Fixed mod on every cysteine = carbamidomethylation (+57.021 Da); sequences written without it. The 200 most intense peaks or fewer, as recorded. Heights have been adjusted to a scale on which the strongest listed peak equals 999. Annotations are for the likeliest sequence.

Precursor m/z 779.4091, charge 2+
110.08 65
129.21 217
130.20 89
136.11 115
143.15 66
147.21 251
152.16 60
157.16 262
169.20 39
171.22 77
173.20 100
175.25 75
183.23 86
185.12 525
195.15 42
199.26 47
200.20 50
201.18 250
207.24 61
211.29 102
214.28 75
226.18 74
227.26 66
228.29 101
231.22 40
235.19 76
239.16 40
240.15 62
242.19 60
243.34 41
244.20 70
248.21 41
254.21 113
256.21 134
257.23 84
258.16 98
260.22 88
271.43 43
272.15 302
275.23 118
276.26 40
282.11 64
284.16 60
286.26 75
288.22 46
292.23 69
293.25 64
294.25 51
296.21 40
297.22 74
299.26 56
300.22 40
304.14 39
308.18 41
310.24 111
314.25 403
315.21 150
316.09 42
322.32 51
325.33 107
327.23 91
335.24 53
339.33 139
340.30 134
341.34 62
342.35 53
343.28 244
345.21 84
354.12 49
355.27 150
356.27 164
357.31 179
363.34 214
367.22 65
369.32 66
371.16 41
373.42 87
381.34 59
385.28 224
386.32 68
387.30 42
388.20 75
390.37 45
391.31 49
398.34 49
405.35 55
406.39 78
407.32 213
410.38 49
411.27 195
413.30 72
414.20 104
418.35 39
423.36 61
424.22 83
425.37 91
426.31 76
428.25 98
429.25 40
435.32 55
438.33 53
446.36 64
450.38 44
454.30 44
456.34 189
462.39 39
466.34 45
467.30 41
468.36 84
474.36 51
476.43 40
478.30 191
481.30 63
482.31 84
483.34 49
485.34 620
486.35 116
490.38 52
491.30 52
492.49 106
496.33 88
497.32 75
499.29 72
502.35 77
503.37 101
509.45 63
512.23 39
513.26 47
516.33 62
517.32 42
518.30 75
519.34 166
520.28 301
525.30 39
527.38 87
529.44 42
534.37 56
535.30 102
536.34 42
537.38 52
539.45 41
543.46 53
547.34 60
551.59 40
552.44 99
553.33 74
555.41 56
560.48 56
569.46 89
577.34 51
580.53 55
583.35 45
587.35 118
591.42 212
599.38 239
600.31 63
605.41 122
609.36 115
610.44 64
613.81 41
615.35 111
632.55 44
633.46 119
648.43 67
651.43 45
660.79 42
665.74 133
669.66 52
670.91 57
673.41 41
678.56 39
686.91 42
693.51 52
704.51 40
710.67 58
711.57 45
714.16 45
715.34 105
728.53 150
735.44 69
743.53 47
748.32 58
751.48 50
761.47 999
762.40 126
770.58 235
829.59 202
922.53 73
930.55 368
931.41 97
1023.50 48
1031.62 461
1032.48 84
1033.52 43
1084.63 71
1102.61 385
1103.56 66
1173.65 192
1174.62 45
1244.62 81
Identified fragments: y1 = 147.21; y2 = 275.23; y4 = 485.34; y5 = 599.38; y6 = 728.53; y7 = 829.59; y8 = 930.55; y9 = 1031.62; y10 = 1102.61; y11 = 1173.65; y11 2+ = 587.35; y12 = 1244.62; b2 = 185.12; b3 = 314.25; b4 = 385.28; b5 = 456.34; b6 = 527.38; y1-H2O = 129.21; y2-NH3 = 258.16; y4-NH3 = 468.36; y10-H2O = 1084.63; b3-H2O = 296.21; b4-H2O = 367.22; b5-H2O = 438.33; a2 = 157.16; a3 = 286.26; a4 = 357.31; a5 = 428.25; parent-H2O 2+ = 770.58; b4 13C = 386.32; y4 13C = 486.35; y5 13C = 600.31; y8 13C = 931.41; y9 13C = 1032.48; y10 13C = 1103.56; y11 13C = 1174.62
Possible peptides:
1) LAEAAATTTENPLQK	0.99
Mods: none
Monoisotopic mass: 1556.8046 Da
Intensity explained: 33%
Cleavages seen: 12 of 14
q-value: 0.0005
Specificity: one end was not made by the enzyme
Order taken from the database: L1-A2, P12-L13

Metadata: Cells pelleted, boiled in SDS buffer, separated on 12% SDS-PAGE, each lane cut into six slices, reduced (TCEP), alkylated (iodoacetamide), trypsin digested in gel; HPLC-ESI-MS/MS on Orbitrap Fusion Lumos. Proteolysis was carried out with trypsin. Recorded on Orbitrap Fusion Lumos. Fragment tolerance: 0.5 m/z.